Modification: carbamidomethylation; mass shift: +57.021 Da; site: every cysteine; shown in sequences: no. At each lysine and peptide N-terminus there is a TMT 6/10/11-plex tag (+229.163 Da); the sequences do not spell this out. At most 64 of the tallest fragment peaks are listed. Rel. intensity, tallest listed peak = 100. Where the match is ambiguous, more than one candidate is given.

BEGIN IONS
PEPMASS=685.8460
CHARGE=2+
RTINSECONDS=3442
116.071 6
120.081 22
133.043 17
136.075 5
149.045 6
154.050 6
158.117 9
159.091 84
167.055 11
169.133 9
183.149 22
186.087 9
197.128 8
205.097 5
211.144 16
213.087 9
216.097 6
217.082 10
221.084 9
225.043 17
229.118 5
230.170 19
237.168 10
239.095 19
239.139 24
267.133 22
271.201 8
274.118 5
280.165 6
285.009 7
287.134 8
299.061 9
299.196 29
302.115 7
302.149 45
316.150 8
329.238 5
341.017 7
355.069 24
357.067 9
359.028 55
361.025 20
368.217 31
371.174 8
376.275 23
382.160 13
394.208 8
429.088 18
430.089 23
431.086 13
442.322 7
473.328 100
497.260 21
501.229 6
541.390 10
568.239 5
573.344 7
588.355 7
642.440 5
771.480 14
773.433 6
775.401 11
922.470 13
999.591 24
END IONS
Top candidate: LSSEEFFPW (possible)
Neutral mass: 1369.677 Da
Annotation:
205.097 y1
302.149 y2
775.401 b5
922.470 b6
120.081 immonium F
159.091 immonium W
230.170 whole tag

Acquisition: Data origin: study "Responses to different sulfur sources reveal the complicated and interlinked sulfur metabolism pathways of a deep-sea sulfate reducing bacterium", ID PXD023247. The sample material stems from Oceanidesulfovibrio marinus. Sample conditions: run type: fraction series; strain: CS1; material: cells. Protease for the digest: trypsin. Mass spectrometer Q Exactive Plus, fragmentation HCD.